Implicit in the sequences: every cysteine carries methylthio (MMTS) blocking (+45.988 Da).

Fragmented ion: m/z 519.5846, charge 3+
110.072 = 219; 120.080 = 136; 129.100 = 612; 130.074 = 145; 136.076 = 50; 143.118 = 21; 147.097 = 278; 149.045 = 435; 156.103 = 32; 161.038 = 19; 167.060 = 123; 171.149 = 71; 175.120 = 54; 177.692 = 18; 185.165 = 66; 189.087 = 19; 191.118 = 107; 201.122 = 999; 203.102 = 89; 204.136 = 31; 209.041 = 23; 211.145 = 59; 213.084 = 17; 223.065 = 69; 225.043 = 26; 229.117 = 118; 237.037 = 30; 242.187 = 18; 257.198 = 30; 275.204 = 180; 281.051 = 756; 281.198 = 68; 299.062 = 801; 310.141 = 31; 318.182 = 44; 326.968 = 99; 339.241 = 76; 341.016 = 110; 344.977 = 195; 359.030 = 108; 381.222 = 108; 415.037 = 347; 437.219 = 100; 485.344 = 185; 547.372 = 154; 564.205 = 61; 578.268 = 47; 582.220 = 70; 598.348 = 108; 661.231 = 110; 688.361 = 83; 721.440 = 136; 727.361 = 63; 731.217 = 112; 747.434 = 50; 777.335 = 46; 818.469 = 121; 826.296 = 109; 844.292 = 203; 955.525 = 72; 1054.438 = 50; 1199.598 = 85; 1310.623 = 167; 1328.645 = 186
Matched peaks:
- y2, 275.204
- y4, 485.344
- y6, 747.434
- y7, 818.469
- y8, 955.525
- y10, 1199.598
- y11, 1328.645
- b2, 229.117
- y2-H2O, 257.198
- y11-H2O, 1310.623
- a2, 201.122
- int PIK, 339.241
- imm(H), 110.072
Best hit: DLEEDHACIPIKK
Estimated confidence: more likely than not, 70%
Also possible: DLEEDHACIPLKK [less likely, 30%]
Mass alone cannot separate the I and L versions.

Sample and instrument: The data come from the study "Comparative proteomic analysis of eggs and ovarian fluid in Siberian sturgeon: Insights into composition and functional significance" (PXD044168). The sample analysed here came from Acipenser baerii. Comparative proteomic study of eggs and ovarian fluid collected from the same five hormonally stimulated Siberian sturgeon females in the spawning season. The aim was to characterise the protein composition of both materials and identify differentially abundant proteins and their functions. For digestion, trypsin was used. Instrument for these spectra: Orbitrap Exploris 480.